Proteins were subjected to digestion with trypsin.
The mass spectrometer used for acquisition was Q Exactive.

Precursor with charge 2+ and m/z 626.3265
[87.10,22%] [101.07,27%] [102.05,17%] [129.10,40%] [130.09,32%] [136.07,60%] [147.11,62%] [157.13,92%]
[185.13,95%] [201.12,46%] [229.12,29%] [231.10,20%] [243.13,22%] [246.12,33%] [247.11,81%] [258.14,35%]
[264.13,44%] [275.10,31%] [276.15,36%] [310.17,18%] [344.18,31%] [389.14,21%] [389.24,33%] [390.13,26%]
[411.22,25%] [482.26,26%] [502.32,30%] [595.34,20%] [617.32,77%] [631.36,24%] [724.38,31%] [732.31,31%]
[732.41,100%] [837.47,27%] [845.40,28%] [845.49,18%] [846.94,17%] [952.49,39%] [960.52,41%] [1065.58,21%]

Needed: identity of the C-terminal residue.
Lysine, written K.

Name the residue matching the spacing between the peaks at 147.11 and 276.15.
The gap comes to 129.04. The residue that fits is glutamate (E), residue mass 129.04.

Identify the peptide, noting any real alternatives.
QYDITELLEK
P(correct): 99%

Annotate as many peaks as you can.
y1+ 147.11, y2+ 276.15, y3+ 389.24, y4+ 502.32, y5+ 631.36, y6+ 732.41, y7+ 845.49, y8+ 960.52, y1-H2O+ 129.10, y1-NH3+ 130.09, y2-H2O+ 258.14, b2-NH3+ 275.10, b3-H2O+ 389.14, b3-NH3+ 390.13, b6-H2O+ 732.31, b7-H2O+ 845.40, a1+ 101.07, a2+ 264.13, parent-H2O++ 617.32, internal-DI-CO 201.12, internal-DI 229.12, internal-TE 231.10, internal-EL 243.13, internal-ITE 344.18, immonium E 102.05, immonium Y 136.07
Likely interfering peptide: LALDIEIATYK, 2+, precursor 625.36. Ions: b2+ 185.13, y2+ 310.17, y3+ 411.22, y4+ 482.26, y5+ 595.34, y6+ 724.38, y7+ 837.47, y8+ 952.49, y9+ 1065.58